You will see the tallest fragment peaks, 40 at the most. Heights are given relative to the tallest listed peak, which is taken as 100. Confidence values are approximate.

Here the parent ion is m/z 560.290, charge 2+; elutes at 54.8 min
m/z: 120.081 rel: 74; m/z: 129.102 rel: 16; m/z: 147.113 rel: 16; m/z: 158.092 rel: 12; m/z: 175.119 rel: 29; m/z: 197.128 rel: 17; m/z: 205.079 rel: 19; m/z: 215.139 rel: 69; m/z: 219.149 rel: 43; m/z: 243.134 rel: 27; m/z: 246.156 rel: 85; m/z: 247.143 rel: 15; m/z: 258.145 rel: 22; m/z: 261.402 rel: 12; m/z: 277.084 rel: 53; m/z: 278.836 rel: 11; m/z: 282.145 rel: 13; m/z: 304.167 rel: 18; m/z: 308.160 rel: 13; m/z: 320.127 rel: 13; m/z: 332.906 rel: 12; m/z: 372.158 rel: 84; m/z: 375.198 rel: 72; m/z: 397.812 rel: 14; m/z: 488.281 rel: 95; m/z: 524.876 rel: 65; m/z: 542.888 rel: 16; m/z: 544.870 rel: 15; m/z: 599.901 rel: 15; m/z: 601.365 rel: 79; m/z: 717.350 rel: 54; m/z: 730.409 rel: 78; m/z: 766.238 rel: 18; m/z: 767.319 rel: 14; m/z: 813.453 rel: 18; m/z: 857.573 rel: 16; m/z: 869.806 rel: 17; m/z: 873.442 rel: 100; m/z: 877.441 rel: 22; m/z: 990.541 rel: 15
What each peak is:
y1 175.119
y2 246.156
y3 375.198
y4 488.281
y5 601.365
y6 730.409
y7 877.441
b2 243.134
y1-NH3 158.092
b3-H2O 372.158
a2 215.139
internal M[Oxidation]E 277.084
Matches:
* ELM[Oxidation]ELLEAR (high)
Chemical formula: C47H82N12O17S
Calculated monoisotopic mass: 1118.5642 Da
Bond coverage: 7 of 8
Protein match: NAD(P) transhydrogenase subunit beta (THSYN_28155, A0A2K8UFV7)
Observed mass: 1118.565 Da

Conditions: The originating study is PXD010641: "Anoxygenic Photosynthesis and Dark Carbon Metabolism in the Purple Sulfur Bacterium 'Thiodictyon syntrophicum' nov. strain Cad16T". The sample derives from Candidatus Thiodictyon syntrophicum str. Cad16. Sample conditions: strain: Cad16T; genome: GCA_002813775.1; material: cells from in situ dialysis bag culture; medium: autotrophic Pfennig's medium II; setting: Lake Cadagno chemocline, in situ. Digestion was done with trypsin. Instrument: Q Exactive; fragmentation: HCD.